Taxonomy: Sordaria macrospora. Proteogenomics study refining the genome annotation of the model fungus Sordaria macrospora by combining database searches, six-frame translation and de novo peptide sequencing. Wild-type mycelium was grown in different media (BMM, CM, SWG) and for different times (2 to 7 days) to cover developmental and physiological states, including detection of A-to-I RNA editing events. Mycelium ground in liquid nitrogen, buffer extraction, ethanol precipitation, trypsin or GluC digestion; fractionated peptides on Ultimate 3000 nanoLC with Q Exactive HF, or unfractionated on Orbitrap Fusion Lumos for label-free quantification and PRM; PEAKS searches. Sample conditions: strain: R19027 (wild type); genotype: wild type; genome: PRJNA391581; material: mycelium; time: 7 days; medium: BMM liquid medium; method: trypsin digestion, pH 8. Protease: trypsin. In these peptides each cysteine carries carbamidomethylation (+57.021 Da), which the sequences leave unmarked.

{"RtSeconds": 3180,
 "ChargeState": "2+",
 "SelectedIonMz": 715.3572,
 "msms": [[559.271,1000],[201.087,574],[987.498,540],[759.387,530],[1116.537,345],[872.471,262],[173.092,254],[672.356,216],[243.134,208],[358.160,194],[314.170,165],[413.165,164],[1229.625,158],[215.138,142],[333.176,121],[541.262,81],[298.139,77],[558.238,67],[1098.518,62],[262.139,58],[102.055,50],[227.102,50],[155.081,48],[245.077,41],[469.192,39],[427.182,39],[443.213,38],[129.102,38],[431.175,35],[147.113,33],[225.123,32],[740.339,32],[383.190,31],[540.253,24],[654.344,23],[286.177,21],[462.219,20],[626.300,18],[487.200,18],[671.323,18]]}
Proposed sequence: AELEDLSLPEADK
Chance of being right: 99%
Elemental formula: C61H100N14O25 | Monoisotopic mass: 1428.6984 Da | Protein match: Carboxypeptidase (SMACR_01911, A0A8S8ZX07) | Protein positions: 496-508 | Protein's organism: Sordaria macrospora
Peak identities: 102.055 Imm-E | 129.102 y(1)-18 | 147.113 y(1) | 173.092 a(2) | 201.087 b(2) | 215.138 int. EL-28 | 225.123 int. EL-18 | 227.102 int. PE | 243.134 int. EL | 245.077 int. ED | 262.139 y(2) | 286.177 a(3) | 298.139 int. PEA | 314.170 b(3) | 333.176 y(3) | 358.160 int. LED | 413.165 int. PEAD | 443.213 b(4) | 462.219 y(4) | 487.200 int. ELED | 541.262 y(5)-18 | 558.238 b(5) | 559.271 y(5) | 654.344 y(6)-18 | 671.323 b(6) | 672.356 y(6) | 740.339 b(7)-18 | 759.387 y(7) | 872.471 y(8) | 987.498 y(9) | 1116.537 y(10) | 1229.625 y(11)